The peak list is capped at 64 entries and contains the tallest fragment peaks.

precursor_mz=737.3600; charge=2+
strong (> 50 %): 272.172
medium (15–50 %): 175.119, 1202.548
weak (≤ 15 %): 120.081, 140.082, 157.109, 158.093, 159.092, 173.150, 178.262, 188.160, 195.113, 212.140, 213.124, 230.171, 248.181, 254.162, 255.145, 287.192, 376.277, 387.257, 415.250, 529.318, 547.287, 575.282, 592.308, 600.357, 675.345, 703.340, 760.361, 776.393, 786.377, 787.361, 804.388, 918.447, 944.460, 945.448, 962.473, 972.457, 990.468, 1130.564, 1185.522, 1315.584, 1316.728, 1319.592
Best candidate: [TMT6plex]-GQC[Carbamidomethyl]QTWPDPR, probability 99%
Modifications: a TMT 6/10/11-plex tag on the N-terminus and carbamidomethylation on C3
Chemical formula: C60[13C]4H97N18[15N]O19S
Theoretical neutral mass: 1472.7033 Da
Precursor mass error: +1.4 ppm
Matched intensity: 85%
Order not fixed by the main ion series: P7-D8
Assignments: 157.109 = y1-H2O; 158.093 = y1-NH3; 159.092 = immonium W; 175.119 = y1; 230.171 = tag ion; 254.162 = y2-H2O; 255.145 = y2-NH3; 272.172 = y2; 287.192 = b1; 387.257 = a2; 415.250 = b2; 547.287 = a3; 575.282 = b3; 675.345 = a4; 703.340 = b4; 776.393 = a5; 786.377 = b5-H2O; 787.361 = b5-NH3; 804.388 = b5; 962.473 = a6; 972.457 = b6-H2O; 990.468 = b6; 1185.522 = b8-NH3; 1202.548 = b8

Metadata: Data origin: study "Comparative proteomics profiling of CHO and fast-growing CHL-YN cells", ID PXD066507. Sample: Cricetulus griseus. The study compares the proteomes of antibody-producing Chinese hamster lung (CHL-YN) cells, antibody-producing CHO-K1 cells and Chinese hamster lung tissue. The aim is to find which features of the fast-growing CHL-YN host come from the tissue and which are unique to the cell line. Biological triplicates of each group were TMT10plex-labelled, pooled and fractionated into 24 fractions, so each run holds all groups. Sample details: tmt channels: CHO-K1-IgG cells, CHL-YN-IgG cells, lung tissue (triplicates); fraction: 24. The digestion used trypsin. Fragment spectra were generated by HCD and measured on Orbitrap Fusion Lumos.